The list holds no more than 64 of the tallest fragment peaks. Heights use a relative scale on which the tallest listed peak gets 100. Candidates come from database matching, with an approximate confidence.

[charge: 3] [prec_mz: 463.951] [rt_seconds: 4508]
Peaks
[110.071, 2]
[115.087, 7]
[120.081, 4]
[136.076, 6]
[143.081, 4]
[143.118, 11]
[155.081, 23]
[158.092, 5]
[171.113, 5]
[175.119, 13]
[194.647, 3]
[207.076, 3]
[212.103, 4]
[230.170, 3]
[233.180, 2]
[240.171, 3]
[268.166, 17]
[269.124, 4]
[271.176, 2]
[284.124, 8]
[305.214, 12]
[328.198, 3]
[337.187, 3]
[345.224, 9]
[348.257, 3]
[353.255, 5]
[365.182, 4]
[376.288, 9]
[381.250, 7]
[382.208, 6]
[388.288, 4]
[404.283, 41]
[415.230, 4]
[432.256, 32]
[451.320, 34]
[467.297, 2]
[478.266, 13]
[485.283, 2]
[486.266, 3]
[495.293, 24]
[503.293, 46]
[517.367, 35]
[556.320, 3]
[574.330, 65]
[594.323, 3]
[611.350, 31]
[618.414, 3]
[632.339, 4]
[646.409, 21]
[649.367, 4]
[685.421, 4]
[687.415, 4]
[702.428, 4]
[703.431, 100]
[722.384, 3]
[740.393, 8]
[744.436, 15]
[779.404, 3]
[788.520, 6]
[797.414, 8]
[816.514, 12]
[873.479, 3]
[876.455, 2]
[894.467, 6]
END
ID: [TMTpro]-VLEGLAASGLR (prob. 99%)
Mods: a TMTpro tag on the N-terminus
Elemental formula: C55[13C]7H109N15[15N]2O18
Identified fragments:
int. AA-CO: 115.09
int. AA: 143.08
int. GL-CO: 143.12
y1-NH3: 158.09
int. GL: 171.11
y1: 175.12
y2-NH3: 271.18
tag ion: 305.21
y3-NH3: 328.20
y3: 345.22
a1: 376.29
b1: 404.28
y4-NH3: 415.23
y4: 432.26
y5-H2O: 485.28
y5-NH3: 486.27
y5: 503.29
b2: 517.37
y6-H2O: 556.32
y6: 574.33
a3: 618.41
b3: 646.41
b4-H2O: 685.42
y7: 687.42
b4: 703.43
y8: 744.44
a5: 788.52
b5: 816.51
y9: 873.48

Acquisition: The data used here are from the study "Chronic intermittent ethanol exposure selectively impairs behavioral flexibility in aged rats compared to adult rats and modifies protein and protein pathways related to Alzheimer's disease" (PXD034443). Species of origin: Rattus norvegicus. Conditions of this sample: material: hippocampus; time: aged (70 weeks old at start); tmt mix: ethanol gavage and water gavage rats; fraction: 11. The protease here was trypsin. Data were collected on Q Exactive HF.